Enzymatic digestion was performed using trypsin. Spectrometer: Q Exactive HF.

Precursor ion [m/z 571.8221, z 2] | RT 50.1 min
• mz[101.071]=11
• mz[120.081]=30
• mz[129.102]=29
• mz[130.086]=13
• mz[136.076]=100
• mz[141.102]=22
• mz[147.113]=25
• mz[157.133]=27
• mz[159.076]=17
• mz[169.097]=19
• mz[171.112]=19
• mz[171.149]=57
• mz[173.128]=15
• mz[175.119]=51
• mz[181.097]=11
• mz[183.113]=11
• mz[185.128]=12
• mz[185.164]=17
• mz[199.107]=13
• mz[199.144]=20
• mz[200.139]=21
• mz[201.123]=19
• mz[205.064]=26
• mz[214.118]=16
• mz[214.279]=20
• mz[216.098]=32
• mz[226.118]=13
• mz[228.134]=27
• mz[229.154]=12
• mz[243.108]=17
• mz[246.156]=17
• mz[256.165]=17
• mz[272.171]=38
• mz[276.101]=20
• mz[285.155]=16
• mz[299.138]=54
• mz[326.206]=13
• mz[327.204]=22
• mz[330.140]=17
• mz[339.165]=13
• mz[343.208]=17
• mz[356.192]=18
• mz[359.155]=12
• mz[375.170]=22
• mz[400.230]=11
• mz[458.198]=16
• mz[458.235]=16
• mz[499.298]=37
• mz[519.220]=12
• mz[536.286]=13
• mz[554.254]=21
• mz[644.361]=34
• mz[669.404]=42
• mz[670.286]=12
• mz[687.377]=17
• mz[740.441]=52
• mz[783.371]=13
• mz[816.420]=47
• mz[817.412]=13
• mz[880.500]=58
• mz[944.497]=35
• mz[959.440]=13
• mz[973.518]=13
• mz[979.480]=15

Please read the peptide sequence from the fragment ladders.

In neutral form, the 2+ precursor at m/z 571.8221 has a mass of 1141.630 Da.

Stepping through the y ions from the C-terminus, beginning from water plus a proton (19.018):
y1 175.119: +156.101 = R
y2 272.171: +97.052 = P
y3 343.208: +71.037 = A
y? 499.298: +156.090 = a gap, perhaps R, or G + V
y? 669.404: +170.106 = a gap, perhaps A + V, or G + L/I
y? 740.441: +71.037 = A
y? 944.497: +204.056 = a gap, perhaps G + M(+15.99)
The whole peptide (MH+) lies 198.14 above the last y ion, matching maybe V + V

b series (read from the N-terminus; start 1.007, a proton):
b2 199.144: +198.137 = maybe V + V
b3 256.165: +57.021 = G

From b 256.165, y 740.441 and the neutral mass: 147.04 = M(+15.99)

So far the sequence reads (198.137 Da)GM[Oxidation]A(170.106 Da)(156.090 Da)APR, with masses in place of the unread parts.

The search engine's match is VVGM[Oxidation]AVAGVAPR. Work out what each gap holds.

The gap of 198.137 is VV, calculated 198.137.
The gap of 170.106 is VA, calculated 170.106.
The gap of 156.090 is GV, calculated 156.090.
Calculated mass 1141.628 Da; observed 1141.630 Da.

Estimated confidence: secure, 99%
Labelled peaks:
175.119	y1
272.171	y2
343.208	y3
499.298	y5
669.404	y7
740.441	y8
944.497	y10
199.144	b2
256.165	b3
880.500	y10-64
171.149	a2
228.134	internal VAG
276.101	internal GM[Oxidation]A
327.204	internal VAGV
375.170	internal VGM[Oxidation]A